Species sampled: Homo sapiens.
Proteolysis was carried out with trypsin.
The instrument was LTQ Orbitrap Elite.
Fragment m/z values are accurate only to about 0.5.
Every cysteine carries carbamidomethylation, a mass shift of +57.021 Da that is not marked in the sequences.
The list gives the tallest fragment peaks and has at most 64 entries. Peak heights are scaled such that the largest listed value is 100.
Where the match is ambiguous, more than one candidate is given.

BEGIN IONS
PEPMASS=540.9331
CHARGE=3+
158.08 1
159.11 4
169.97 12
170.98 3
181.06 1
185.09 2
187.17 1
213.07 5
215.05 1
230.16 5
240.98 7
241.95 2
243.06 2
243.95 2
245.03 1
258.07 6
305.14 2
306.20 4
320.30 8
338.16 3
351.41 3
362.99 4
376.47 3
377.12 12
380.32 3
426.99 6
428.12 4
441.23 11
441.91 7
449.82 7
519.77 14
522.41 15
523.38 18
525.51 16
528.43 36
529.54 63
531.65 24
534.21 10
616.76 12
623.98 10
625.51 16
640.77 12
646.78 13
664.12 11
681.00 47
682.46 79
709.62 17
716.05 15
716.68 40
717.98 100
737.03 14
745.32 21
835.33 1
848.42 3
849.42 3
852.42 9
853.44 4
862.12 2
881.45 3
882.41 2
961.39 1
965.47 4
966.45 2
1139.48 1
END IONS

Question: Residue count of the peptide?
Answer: 13 residues.

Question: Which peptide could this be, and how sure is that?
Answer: WANFHLENSGWQK[Label:2H(4)], probability 99%

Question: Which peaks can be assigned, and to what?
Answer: 522.41: y4, 852.42: y7, 426.99: y7(2+), 965.47: y8, 625.51: y10(2+), 682.46: y11(2+), 717.98: y12(2+), 258.07: b2, 449.82: b7(2+), 881.45: b7-17, 230.16: a2, 616.76: y10-17(2+) or y10-18(2+), 853.44: y7 13C, 882.41: b7-17 13C, 966.45: y8 13C

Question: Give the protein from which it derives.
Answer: Plastin-3 (PLS3, P13797), residues 276 to 288.

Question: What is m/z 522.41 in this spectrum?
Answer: m/z 522.41 is due to y4, that is, the last 4 residues (GWQK), charge 1+.